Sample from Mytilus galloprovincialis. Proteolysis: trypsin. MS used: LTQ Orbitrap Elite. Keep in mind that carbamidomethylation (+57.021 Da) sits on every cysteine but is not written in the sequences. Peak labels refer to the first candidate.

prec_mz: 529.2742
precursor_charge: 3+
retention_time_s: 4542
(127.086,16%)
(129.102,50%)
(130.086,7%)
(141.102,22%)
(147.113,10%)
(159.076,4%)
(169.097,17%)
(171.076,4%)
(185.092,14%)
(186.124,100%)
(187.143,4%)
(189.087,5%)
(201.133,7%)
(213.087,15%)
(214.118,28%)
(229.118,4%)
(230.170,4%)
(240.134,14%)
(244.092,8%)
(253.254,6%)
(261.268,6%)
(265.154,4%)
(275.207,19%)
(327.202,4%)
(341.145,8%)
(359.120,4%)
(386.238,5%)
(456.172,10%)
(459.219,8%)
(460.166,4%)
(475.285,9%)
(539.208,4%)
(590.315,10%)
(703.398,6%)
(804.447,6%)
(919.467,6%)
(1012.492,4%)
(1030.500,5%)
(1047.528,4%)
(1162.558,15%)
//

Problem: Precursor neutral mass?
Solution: The value is 1584.801 Da, the product of (m/z − 1.00728) and 3.

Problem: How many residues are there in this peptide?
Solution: Residues: 14.

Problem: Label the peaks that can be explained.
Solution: a_2 = 186.12 | y_1-H2O = 129.10 | b_2 = 214.12 | y_2 = 275.21 | y_10 = 1162.56 | int(PD) = 213.09 | int(PD-CO) = 185.09 | y_5 = 590.32 | int(PDQD) = 456.17 | y_1 = 147.11 | y_4 = 475.29 | int(DQ) = 244.09 | int(PDQ) = 341.15 | y_1-NH3 = 130.09 | y_7 = 804.45 | y_8 = 919.47 | y_6 = 703.40 | y_9-NH3 = 1030.50 | y_3-H2O = 386.24 | int(DQD) = 359.12 | b_3 = 327.20 | int(DQDT) = 460.17 | y_9 = 1047.53 | int(LD) = 229.12

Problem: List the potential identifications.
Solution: NVLPDQDTLDAEKK [99%]